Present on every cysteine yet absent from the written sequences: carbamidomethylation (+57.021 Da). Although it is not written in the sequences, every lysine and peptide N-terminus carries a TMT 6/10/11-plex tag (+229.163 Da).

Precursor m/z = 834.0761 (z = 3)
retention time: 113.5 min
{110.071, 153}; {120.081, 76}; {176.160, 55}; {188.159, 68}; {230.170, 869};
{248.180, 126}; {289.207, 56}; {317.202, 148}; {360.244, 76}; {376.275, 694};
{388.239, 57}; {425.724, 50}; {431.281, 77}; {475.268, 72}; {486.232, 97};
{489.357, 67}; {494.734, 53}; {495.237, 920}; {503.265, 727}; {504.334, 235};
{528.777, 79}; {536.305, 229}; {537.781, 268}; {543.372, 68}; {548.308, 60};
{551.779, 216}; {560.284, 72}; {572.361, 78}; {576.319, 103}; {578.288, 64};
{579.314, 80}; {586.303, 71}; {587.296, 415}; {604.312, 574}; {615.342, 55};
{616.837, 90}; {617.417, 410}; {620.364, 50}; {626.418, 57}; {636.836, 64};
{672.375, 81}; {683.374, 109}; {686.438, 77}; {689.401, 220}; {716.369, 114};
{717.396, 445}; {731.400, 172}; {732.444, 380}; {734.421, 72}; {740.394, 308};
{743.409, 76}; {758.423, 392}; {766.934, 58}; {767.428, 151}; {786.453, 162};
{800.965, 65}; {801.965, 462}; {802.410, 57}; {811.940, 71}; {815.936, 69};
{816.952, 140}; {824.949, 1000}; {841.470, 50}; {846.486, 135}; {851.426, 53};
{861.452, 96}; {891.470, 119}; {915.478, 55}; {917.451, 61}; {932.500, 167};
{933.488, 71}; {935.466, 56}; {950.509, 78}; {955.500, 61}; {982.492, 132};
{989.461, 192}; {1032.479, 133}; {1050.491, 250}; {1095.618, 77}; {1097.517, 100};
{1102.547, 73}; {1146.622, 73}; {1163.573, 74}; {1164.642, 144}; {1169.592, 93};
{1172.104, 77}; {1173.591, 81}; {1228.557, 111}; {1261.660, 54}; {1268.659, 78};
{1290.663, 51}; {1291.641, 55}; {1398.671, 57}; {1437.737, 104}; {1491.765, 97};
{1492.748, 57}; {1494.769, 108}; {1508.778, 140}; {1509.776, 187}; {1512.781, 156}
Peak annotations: y1 +K 376.28; y2 +C 536.31; y3 +F 683.37; y4 +G 740.39; y6 +NQ 982.49; y7 +D 1097.52; y8 +M 1228.56; y10 +AV 1398.67; b2 +WY 579.31; b3 +H 716.37; b6 +TGD 989.46; b6++ 495.24; b7 +I 1102.55; b7++ 551.78; b8 +A 1173.59; b8++ 587.30; b9++ +V 636.84; y5-NH3 851.43; b6-H2O++ 486.23; b8-H2O++ 578.29; imm. H 110.07; imm. F 120.08; whole tag 230.17
Candidates, best first:
#1 WYHTGDIAVMDNQGFCK 0.99
Formula: C106[13C]8H168N26[15N]2O31S2
Intensity explained: 32%
Bond coverage: 12 of 16
Protein match: Medium-chain acyl-CoA ligase ACSF2, mitochondrial (ACSF2, A0ABI8ADC0)
Protein positions: 460-476
Neutral mass: 2499.206 Da

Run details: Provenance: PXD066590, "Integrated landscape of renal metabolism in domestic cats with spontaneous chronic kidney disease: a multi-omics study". In terms of species, the sample is from Felis catus. Sample conditions: material: kidney medulla. The peptides come from proteins digested with trypsin. Instrument of acquisition: Orbitrap Fusion Lumos.